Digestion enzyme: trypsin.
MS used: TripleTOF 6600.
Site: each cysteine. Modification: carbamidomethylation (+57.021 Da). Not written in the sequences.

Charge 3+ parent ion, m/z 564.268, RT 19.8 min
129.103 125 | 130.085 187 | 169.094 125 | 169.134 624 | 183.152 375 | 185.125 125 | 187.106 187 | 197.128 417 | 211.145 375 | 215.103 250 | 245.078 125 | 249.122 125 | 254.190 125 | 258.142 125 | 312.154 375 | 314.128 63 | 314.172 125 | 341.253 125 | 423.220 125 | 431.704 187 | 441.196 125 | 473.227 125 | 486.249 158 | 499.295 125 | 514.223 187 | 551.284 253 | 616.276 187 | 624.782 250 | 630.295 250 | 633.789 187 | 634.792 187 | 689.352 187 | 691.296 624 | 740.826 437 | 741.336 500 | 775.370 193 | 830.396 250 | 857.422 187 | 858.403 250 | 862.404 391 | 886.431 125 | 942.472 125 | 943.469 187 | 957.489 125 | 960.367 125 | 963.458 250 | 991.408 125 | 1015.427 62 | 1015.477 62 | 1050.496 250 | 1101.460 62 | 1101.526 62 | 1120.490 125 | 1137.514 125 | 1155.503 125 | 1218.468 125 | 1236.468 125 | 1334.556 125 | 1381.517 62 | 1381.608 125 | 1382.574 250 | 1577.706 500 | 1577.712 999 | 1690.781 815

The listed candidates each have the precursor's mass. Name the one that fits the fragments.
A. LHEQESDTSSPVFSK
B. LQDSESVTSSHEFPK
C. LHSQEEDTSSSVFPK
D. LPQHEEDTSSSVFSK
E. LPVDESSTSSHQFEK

Candidate E.

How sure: confident
Matched peaks:
y3 +FEK	423.220
y4 +Q	551.284
y6 +SH	775.370
y7 +S	862.404
y7++	431.704
y8 +T	963.458
y9 +S	1050.496
y10 +S	1137.514
y11++ +E	633.789
y12 +D	1381.608
y12++	691.296
y13++ +V	740.826
y14 +P	1577.706
b2 +LP	211.145
b12++	634.792
y1-H2O	129.103
y1-NH3	130.085
y2-H2O	258.142
y8-H2O++	473.227
y10-NH3	1120.490
y11-H2O++	624.782
a2	183.152
precursor	1690.781
internal PVD	312.154
internal PVDE	441.196